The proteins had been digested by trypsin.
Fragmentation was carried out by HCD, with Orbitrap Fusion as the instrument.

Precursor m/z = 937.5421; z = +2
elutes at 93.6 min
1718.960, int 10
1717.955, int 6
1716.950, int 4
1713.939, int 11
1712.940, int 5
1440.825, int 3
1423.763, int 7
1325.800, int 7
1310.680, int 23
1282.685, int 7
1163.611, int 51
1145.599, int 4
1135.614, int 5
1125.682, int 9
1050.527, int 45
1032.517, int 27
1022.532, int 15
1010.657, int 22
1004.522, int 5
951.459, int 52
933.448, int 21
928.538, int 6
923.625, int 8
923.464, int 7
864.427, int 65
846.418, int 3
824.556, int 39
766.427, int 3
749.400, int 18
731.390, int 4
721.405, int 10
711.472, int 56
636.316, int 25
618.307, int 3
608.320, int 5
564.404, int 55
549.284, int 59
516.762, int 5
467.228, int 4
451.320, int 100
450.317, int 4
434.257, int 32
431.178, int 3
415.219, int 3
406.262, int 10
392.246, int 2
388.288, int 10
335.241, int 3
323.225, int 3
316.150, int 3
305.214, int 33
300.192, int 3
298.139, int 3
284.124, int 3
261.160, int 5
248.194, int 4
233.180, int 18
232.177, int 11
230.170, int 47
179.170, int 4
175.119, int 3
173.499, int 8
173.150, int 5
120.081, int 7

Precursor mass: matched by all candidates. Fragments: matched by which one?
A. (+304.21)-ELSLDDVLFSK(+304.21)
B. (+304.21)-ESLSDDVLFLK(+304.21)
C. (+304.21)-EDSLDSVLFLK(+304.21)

Answer C: (+304.21)-EDSLDSVLFLK(+304.21).

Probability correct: 0.99
Marked peaks: y1 (451.320), b5 (864.427), b2 (549.284), y3 (711.472), y2 (564.404), b6 (951.459), b8 (1163.611), b7 (1050.527), y4 (824.556), cleaved tag (305.214), b1 (434.257), b7-H2O (1032.517), b3 (636.316), b9 (1310.680), y6 (1010.657), b6-H2O (933.448), b4 (749.400), a7 (1022.532), a4 (721.405), a1 (406.262), y7 (1125.682), y5 (923.625), b10 (1423.763), a6 (923.464), immonium F (120.081), y9 (1325.800), a9 (1282.685), precursor-H2O²⁺ (928.538), a8 (1135.614), a3 (608.320), LF internal (261.160), b8-H2O (1145.599), b4-H2O (731.390), DSL internal (316.150), b3-H2O (618.307), SVL internal (300.192), y10 (1440.825), DSLD internal (431.178), b5-H2O (846.418), DSL-H2O internal (298.139), LDSV internal (415.219)